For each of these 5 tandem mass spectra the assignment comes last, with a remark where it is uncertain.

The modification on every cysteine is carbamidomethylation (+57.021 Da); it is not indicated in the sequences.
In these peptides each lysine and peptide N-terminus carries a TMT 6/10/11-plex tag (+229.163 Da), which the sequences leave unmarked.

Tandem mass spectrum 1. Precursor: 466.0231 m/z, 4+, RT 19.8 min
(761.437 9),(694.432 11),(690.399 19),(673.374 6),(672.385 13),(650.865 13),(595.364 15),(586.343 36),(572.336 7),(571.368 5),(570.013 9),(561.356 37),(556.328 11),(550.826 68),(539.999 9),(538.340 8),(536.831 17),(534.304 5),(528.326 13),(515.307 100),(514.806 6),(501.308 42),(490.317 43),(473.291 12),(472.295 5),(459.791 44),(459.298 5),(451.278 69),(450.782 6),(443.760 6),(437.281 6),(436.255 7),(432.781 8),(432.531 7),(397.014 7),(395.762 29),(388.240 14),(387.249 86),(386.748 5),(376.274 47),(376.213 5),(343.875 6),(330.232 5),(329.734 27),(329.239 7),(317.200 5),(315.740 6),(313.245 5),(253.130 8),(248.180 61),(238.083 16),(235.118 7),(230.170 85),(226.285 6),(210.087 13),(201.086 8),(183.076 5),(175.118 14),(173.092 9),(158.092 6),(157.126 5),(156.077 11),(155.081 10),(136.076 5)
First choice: AKDQQAAEANK 99%
Calculated monoisotopic mass: 1860.0674 Da
Neutral mass: 1860.063 Da
Stretches of unproven order: A1-K2
Peak identities:
(761.437 9) <y5>,(694.432 11) <?>,(690.399 19) <y4>,(673.374 6) <y4-NH3>,(672.385 13) <y4-H2O>,(650.865 13) <b8^2+>,(595.364 15) <?>,(586.343 36) <b7^2+>,(572.336 7) <?>,(571.368 5) <?>,(570.013 9) <?>,(561.356 37) <y3>,(556.328 11) <?>,(550.826 68) <b6^2+>,(539.999 9) <?>,(538.340 8) <?>,(536.831 17) <?>,(534.304 5) <?>,(528.326 13) <?>,(515.307 100) <b5^2+>,(514.806 6) <?>,(501.308 42) <?>,(490.317 43) <y2>,(473.291 12) <y2-NH3>,(472.295 5) <?>,(459.791 44) <?>,(459.298 5) <?>,(451.278 69) <b4^2+>,(450.782 6) <?>,(443.760 6) <?>,(437.281 6) <?>,(436.255 7) <?>,(432.781 8) <?>,(432.531 7) <?>,(397.014 7) <?>,(395.762 29) <?>,(388.240 14) <?>,(387.249 86) <b3^2+>,(386.748 5) <?>,(376.274 47) <y1>,(376.213 5) <?>,(343.875 6) <?>,(330.232 5) <?>,(329.734 27) <b2^2+>,(329.239 7) <?>,(317.200 5) <?>,(315.740 6) <?>,(313.245 5) <?>,(253.130 8) <?>,(248.180 61) <?>,(238.083 16) <?>,(235.118 7) <?>,(230.170 85) <intact tag>,(226.285 6) <?>,(210.087 13) <?>,(201.086 8) <internal AE>,(183.076 5) <internal AE-H2O>,(175.118 14) <?>,(173.092 9) <internal AE-CO>,(158.092 6) <?>,(157.126 5) <?>,(156.077 11) <?>,(155.081 10) <?>,(136.076 5) <?>

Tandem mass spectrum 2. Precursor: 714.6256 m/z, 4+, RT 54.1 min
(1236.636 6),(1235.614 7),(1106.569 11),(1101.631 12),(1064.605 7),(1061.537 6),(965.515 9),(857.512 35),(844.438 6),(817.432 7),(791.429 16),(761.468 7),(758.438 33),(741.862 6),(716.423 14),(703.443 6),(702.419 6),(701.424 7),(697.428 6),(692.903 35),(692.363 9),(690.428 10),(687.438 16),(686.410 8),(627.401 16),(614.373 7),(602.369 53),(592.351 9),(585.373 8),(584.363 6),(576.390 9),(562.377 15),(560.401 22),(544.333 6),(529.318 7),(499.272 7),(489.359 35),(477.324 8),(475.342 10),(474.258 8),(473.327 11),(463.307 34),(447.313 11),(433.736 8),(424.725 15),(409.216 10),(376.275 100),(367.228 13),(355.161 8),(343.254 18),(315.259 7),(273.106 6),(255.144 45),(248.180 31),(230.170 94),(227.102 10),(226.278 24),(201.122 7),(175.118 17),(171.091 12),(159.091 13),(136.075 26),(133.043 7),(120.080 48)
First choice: HPSVESVVQCEIDEDVIQVSK 90%
Calculated monoisotopic mass: 2854.4788 Da
Neutral mass: 2854.473 Da
Stretches of unproven order: P2-S6, Q9-I17
Peak identities:
(1236.636 6) <y20-NH3^2+>,(1235.614 7) <?>,(1106.569 11) <?>,(1101.631 12) <?>,(1064.605 7) <b8>,(1061.537 6) <?>,(965.515 9) <b7>,(857.512 35) <?>,(844.438 6) <?>,(817.432 7) <?>,(791.429 16) <?>,(761.468 7) <?>,(758.438 33) <?>,(741.862 6) <?>,(716.423 14) <?>,(703.443 6) <?>,(702.419 6) <?>,(701.424 7) <?>,(697.428 6) <?>,(692.903 35) <?>,(692.363 9) <?>,(690.428 10) <y4>,(687.438 16) <?>,(686.410 8) <?>,(627.401 16) <?>,(614.373 7) <?>,(602.369 53) <?>,(592.351 9) <?>,(585.373 8) <?>,(584.363 6) <?>,(576.390 9) <?>,(562.377 15) <y3>,(560.401 22) <?>,(544.333 6) <?>,(529.318 7) <?>,(499.272 7) <?>,(489.359 35) <?>,(477.324 8) <?>,(475.342 10) <?>,(474.258 8) <b7-H2O^2+>,(473.327 11) <?>,(463.307 34) <y2>,(447.313 11) <?>,(433.736 8) <b6^2+>,(424.725 15) <b6-H2O^2+>,(409.216 10) <?>,(376.275 100) <y1>,(367.228 13) <b1>,(355.161 8) <?>,(343.254 18) <?>,(315.259 7) <?>,(273.106 6) <?>,(255.144 45) <?>,(248.180 31) <?>,(230.170 94) <intact tag>,(227.102 10) <?>,(226.278 24) <?>,(201.122 7) <?>,(175.118 17) <?>,(171.091 12) <?>,(159.091 13) <?>,(136.075 26) <?>,(133.043 7) <Imm-C(cam)>,(120.080 48) <?>

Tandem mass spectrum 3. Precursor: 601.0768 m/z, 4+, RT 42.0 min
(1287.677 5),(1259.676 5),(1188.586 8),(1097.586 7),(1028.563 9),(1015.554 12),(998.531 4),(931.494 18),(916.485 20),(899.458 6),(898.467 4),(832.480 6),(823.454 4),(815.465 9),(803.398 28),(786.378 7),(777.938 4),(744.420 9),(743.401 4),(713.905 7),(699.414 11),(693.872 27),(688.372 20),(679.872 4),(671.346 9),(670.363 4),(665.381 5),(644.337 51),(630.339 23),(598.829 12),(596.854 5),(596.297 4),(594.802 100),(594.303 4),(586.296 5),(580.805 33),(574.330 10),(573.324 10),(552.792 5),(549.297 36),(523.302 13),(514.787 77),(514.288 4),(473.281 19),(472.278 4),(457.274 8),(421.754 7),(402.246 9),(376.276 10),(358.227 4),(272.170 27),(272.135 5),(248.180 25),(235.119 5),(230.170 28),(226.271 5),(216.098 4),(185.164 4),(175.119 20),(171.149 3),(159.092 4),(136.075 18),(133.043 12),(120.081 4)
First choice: RLTQNADCVVVLDNTALNR 99%
Calculated monoisotopic mass: 2400.2746 Da
Neutral mass: 2400.278 Da
Stretches of unproven order: R1-N5, L17-N18
Peak identities:
(1287.677 5) <b9>,(1259.676 5) <a9>,(1188.586 8) <b8>,(1097.586 7) <y10-NH3>,(1028.563 9) <b7>,(1015.554 12) <y9>,(998.531 4) <y9-NH3>,(931.494 18) <?>,(916.485 20) <y8>,(899.458 6) <y8-NH3>,(898.467 4) <y8-H2O>,(832.480 6) <?>,(823.454 4) <?>,(815.465 9) <?>,(803.398 28) <y7>,(786.378 7) <y7-NH3>,(777.938 4) <?>,(744.420 9) <?>,(743.401 4) <b11^2+>,(713.905 7) <?>,(699.414 11) <?>,(693.872 27) <b10^2+>,(688.372 20) <y6>,(679.872 4) <?>,(671.346 9) <y6-NH3>,(670.363 4) <y6-H2O>,(665.381 5) <?>,(644.337 51) <b9^2+>,(630.339 23) <?>,(598.829 12) <y11-NH3^2+>,(596.854 5) <?>,(596.297 4) <?>,(594.802 100) <b8^2+>,(594.303 4) <?>,(586.296 5) <b8-NH3^2+>,(580.805 33) <?>,(574.330 10) <y5>,(573.324 10) <?>,(552.792 5) <?>,(549.297 36) <y10-NH3^2+>,(523.302 13) <?>,(514.787 77) <b7^2+>,(514.288 4) <?>,(473.281 19) <y4>,(472.278 4) <?>,(457.274 8) <b6^2+>,(421.754 7) <b5^2+>,(402.246 9) <y3>,(376.276 10) <?>,(358.227 4) <?>,(272.170 27) <?>,(272.135 5) <y2-NH3>,(248.180 25) <?>,(235.119 5) <?>,(230.170 28) <intact tag>,(226.271 5) <?>,(216.098 4) <internal NT>,(185.164 4) <?>,(175.119 20) <y1>,(171.149 3) <?>,(159.092 4) <?>,(136.075 18) <?>,(133.043 12) <Imm-C(cam)>,(120.081 4) <?>

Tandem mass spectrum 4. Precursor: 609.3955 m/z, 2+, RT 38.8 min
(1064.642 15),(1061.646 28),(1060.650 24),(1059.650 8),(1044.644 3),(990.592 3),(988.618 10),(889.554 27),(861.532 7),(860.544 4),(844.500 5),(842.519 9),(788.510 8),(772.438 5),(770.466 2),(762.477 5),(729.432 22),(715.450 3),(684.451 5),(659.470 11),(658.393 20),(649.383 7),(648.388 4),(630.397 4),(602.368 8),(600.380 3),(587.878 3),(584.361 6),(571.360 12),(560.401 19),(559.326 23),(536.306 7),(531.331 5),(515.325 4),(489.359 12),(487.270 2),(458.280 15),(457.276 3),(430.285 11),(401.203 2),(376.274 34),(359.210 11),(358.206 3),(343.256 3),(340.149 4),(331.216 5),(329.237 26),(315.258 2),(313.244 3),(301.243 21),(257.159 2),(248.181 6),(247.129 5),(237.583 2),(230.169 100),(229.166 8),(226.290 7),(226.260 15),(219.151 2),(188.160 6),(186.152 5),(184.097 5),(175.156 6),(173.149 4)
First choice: VTEVALK 99%
Calculated monoisotopic mass: 1216.7797 Da
Neutral mass: 1216.776 Da
Stretches of unproven order: none
Peak identities:
(1064.642 15) <?>,(1061.646 28) <?>,(1060.650 24) <?>,(1059.650 8) <?>,(1044.644 3) <?>,(990.592 3) <?>,(988.618 10) <?>,(889.554 27) <y6>,(861.532 7) <?>,(860.544 4) <?>,(844.500 5) <?>,(842.519 9) <b6>,(788.510 8) <y5>,(772.438 5) <?>,(770.466 2) <?>,(762.477 5) <?>,(729.432 22) <b5>,(715.450 3) <?>,(684.451 5) <?>,(659.470 11) <y4>,(658.393 20) <b4>,(649.383 7) <?>,(648.388 4) <?>,(630.397 4) <a4>,(602.368 8) <?>,(600.380 3) <?>,(587.878 3) <?>,(584.361 6) <?>,(571.360 12) <?>,(560.401 19) <y3>,(559.326 23) <b3>,(536.306 7) <?>,(531.331 5) <a3>,(515.325 4) <?>,(489.359 12) <y2>,(487.270 2) <?>,(458.280 15) <?>,(457.276 3) <?>,(430.285 11) <b2>,(401.203 2) <internal TEVA>,(376.274 34) <y1>,(359.210 11) <?>,(358.206 3) <?>,(343.256 3) <?>,(340.149 4) <?>,(331.216 5) <?>,(329.237 26) <b1>,(315.258 2) <?>,(313.244 3) <?>,(301.243 21) <a1>,(257.159 2) <?>,(248.181 6) <?>,(247.129 5) <?>,(237.583 2) <?>,(230.169 100) <intact tag>,(229.166 8) <?>,(226.290 7) <?>,(226.260 15) <?>,(219.151 2) <?>,(188.160 6) <?>,(186.152 5) <?>,(184.097 5) <?>,(175.156 6) <?>,(173.149 4) <?>

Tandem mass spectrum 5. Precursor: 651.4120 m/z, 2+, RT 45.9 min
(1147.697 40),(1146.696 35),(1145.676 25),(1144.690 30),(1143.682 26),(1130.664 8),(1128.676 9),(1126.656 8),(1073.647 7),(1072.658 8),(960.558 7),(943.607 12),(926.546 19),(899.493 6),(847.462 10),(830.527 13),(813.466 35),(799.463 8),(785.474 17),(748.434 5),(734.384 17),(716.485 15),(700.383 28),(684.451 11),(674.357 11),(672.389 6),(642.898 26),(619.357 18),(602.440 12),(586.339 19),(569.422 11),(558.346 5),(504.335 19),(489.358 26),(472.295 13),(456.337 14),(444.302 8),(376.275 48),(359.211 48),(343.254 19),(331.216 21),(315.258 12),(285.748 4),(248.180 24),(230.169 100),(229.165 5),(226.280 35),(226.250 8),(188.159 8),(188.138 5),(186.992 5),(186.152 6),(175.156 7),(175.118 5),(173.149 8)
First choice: ELNNLLK 30%; alternatively EINNIIK 30%; alternatively EINNLLK 30%
Neutral mass: 1300.809 Da
Peak identities under the best match:
(1147.697 40) <?>,(1146.696 35) <?>,(1145.676 25) <?>,(1144.690 30) <?>,(1143.682 26) <?>,(1130.664 8) <?>,(1128.676 9) <?>,(1126.656 8) <?>,(1073.647 7) <?>,(1072.658 8) <?>,(960.558 7) <?>,(943.607 12) <y6>,(926.546 19) <b6>,(899.493 6) <?>,(847.462 10) <?>,(830.527 13) <y5>,(813.466 35) <b5>,(799.463 8) <?>,(785.474 17) <a5>,(748.434 5) <?>,(734.384 17) <?>,(716.485 15) <y4>,(700.383 28) <b4>,(684.451 11) <?>,(674.357 11) <?>,(672.389 6) <a4>,(642.898 26) <precursor-NH3^2+>,(619.357 18) <?>,(602.440 12) <y3>,(586.339 19) <b3>,(569.422 11) <?>,(558.346 5) <a3>,(504.335 19) <?>,(489.358 26) <y2>,(472.295 13) <b2>,(456.337 14) <?>,(444.302 8) <a2>,(376.275 48) <y1>,(359.211 48) <b1>,(343.254 19) <?>,(331.216 21) <a1>,(315.258 12) <?>,(285.748 4) <?>,(248.180 24) <?>,(230.169 100) <intact tag>,(229.165 5) <?>,(226.280 35) <?>,(226.250 8) <?>,(188.159 8) <?>,(188.138 5) <?>,(186.992 5) <?>,(186.152 6) <?>,(175.156 7) <?>,(175.118 5) <?>,(173.149 8) <?>

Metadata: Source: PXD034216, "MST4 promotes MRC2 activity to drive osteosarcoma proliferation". Taxonomy: Homo sapiens. Experimental condition: strain: SaOS-2; material: osteosarcoma cells; tmt mix: MST4 overexpression and empty vector control, three replicates each. enzyme=trypsin. For these measurements the instrument was Orbitrap Fusion and fragmentation was done by HCD.